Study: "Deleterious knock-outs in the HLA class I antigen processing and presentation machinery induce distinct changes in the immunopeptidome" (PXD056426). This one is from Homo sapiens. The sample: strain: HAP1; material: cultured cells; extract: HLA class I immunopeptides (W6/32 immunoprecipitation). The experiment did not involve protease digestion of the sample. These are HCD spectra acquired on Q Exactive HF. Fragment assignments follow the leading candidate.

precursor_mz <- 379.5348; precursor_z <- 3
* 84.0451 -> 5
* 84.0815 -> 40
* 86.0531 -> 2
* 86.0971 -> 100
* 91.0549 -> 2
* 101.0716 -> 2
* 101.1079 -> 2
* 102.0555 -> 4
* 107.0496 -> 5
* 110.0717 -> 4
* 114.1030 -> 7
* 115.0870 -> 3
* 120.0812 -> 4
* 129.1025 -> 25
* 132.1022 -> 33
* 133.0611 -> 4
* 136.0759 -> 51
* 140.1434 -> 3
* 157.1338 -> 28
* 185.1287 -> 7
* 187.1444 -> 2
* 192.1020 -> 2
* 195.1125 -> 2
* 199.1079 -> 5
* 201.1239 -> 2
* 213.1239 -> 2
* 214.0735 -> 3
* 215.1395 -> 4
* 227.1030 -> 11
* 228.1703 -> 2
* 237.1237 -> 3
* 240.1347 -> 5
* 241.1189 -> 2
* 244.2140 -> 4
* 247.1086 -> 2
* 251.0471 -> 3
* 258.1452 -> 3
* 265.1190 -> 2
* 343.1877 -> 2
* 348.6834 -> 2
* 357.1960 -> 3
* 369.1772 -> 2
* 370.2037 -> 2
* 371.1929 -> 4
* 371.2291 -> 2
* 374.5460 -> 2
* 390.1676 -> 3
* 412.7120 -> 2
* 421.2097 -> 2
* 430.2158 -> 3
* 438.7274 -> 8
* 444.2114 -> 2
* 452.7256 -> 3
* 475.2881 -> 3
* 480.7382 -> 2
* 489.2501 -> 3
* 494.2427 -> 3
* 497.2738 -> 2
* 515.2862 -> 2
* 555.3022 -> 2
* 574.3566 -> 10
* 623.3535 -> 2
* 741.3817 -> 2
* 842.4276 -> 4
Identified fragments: 132.1022 = y1; 258.1452 = b2; 515.2862 = b4; 741.3817 = b6; 371.1929 = b6(2+); 452.7256 = b7(2+); 215.1395 = y2-H2O; 240.1347 = b2-H2O; 241.1189 = b2-NH3; 497.2738 = b4-H2O; 444.2114 = b7-NH3(2+); 494.2427 = b8-H2O(2+); 101.1079 = a1; 199.1079 = internal EP-CO; 227.1030 = internal EP; 237.1237 = internal YT-CO; 247.1086 = internal YT-H2O; 265.1190 = internal YT; 390.1676 = internal PEY; 84.0451 = imm E-H2O; 84.0815 = imm K-NH3; 86.0971 = imm L/I; 102.0555 = imm E; 136.0759 = imm Y
Plausible peptides:
1) KEKEPEYTL | 99%
Formula: C51H81N11O18
Calculated monoisotopic mass: 1135.5761 Da
Error: +5.7 ppm
Intensity explained: 63%
Bonds covered: 5 of 8
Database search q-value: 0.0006
From protein: Double-stranded RNA-binding protein Staufen homolog 1 (STAU1, O95793)
Location: 299-307
Species: Homo sapiens
Observed mass: 1135.583 Da